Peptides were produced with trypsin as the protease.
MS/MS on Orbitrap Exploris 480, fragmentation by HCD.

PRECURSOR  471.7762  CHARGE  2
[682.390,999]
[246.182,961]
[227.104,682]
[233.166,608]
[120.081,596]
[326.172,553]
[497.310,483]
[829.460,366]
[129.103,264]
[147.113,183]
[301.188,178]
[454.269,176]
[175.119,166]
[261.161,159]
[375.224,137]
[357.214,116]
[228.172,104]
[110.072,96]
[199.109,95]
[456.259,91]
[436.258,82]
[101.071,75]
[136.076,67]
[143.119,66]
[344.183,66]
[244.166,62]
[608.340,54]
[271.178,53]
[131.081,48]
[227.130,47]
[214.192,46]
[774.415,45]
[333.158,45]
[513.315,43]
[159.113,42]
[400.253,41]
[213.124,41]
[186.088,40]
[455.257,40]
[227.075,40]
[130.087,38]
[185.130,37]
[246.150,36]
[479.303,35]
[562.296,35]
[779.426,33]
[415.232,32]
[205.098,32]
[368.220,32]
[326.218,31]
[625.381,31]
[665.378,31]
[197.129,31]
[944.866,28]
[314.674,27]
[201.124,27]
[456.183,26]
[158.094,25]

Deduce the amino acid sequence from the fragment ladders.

A precursor at m/z 471.7762 with charge 2+ means a neutral mass of 941.538 Da.

For the y series, read from the C-terminus and start from water plus a proton (19.018):
y1 147.113: +128.095 = K
y2 244.166: +97.053 = P
y3 301.188: +57.022 = G
y4 400.253: +99.065 = V
y5 497.310: +97.057 = P
y7 682.390: +185.080 = maybe A + N, or G + Q; order not shown
y8 829.460: +147.070 = F
Taking the last y ion from MH+ leaves 113.09 = L/I

From these steps alone: LF(185.080 Da)PVGPK. L stands for leucine or isoleucine, which have the same mass.

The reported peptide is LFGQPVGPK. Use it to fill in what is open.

GQ weighs 185.080, for the gap of 185.080.
The peptide's calculated mass is 941.533 Da.

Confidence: almost certain, 99%
Fragment assignments: 101.07 Q immonium; 120.08 F immonium; 129.10 y1-H2O; 130.09 y1-NH3; 147.11 y1; 158.09 int. GQ-CO; 186.09 int. GQ; 197.13 int. PV; 205.10 int. FG; 233.17 a2; 244.17 y2; 261.16 b2; 301.19 y3; 333.16 int. FGQ; 400.25 y4; 415.23 y8++; 497.31 y5; 608.34 y6-NH3; 682.39 y7; 829.46 y8